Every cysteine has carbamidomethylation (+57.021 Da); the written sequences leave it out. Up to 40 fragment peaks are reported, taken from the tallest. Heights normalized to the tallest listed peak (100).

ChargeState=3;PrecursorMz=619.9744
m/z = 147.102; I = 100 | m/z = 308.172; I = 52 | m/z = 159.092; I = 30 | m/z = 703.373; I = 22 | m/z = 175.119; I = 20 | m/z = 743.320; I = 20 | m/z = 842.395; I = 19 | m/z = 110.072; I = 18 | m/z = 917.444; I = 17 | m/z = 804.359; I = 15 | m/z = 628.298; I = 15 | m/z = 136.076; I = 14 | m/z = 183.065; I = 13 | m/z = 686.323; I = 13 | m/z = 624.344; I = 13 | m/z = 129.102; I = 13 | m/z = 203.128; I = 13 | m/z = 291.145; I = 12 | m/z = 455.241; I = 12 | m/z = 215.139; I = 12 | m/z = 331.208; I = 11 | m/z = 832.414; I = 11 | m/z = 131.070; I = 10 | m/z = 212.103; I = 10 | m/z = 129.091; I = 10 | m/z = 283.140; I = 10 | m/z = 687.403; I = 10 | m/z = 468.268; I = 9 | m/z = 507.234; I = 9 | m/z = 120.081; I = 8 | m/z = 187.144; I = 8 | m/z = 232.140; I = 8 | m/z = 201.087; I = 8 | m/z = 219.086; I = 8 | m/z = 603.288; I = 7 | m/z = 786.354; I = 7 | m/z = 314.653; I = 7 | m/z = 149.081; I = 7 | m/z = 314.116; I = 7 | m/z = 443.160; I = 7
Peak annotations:
m/z 175.119: y1
m/z 743.320: y6
m/z 842.395: y7
m/z 110.072: immonium H
m/z 917.444: b10
m/z 804.359: b9
m/z 628.298: y5
m/z 331.208: y3
m/z 212.103: int. GGP
m/z 468.268: y4
m/z 232.140: y2
m/z 786.354: b9-H2O
m/z 314.653: y5(2+)
Leading candidate: [-17.0265]-QGGGPTHSVLVVDCHVGR (prob. 99%)
Modified residues: cyclisation to pyroglutamate on the N-terminus
Molecular formula: C78H124N26O25S
Calculated mass: 1856.8952 Da
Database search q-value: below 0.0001
Residues whose order the peaks leave open: Q1-V9

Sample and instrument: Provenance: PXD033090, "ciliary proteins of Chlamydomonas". The sample material stems from Chlamydomonas reinhardtii. Conditions of this sample: strain: 21gr (CC-1690, mt+); genotype: wild type; material: cilia. Protease for the digest: trypsin. Spectra from Q Exactive HF, fragmentation method HCD.